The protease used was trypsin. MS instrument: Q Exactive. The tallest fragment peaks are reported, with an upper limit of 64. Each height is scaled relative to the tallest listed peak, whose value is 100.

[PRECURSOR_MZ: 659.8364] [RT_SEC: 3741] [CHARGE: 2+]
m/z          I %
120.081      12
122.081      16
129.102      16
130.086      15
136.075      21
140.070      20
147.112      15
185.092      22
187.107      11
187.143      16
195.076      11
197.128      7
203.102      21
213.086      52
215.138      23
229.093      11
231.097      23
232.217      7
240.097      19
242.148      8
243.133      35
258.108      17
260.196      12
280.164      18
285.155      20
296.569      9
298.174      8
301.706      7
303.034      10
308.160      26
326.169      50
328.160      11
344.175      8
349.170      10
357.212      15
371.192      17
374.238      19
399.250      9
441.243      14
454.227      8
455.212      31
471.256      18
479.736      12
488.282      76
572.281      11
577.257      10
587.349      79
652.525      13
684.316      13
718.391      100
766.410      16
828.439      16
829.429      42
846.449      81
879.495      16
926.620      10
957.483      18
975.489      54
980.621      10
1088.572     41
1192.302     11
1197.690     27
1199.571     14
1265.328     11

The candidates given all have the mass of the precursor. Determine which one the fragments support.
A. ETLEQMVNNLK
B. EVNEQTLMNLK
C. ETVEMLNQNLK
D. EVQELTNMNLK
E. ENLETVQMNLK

The peptide is ETLEQMVNNLK (A). Matching the b and y ions to the spectrum gives 10 for A, 3 for B, 5 for C, 3 for D and 3 for E.

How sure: confident, 99%
Annotated peaks: 147.112: y1 +K | 260.196: y2 +L | 374.238: y3 +N | 488.282: y4 +N | 587.349: y5 +V | 718.391: y6 +M | 846.449: y7 +Q | 975.489: y8 +E | 1088.572: y9 +L | 231.097: b2 +ET | 129.102: y1-H2O | 130.086: y1-NH3 | 357.212: y3-NH3 | 471.256: y4-NH3 | 957.483: y8-H2O | 479.736: y8-NH3++ | 213.086: b2-H2O | 326.169: b3-H2O | 455.212: b4-H2O | 203.102: a2 | 187.143: int TL-CO | 197.128: int TL-H2O | 215.138: int TL | 229.093: int NN | 240.097: int EQ-H2O | 243.133: int LE | 258.108: int EQ | 328.160: int VNN | 371.192: int LEQ | 441.243: int VNNL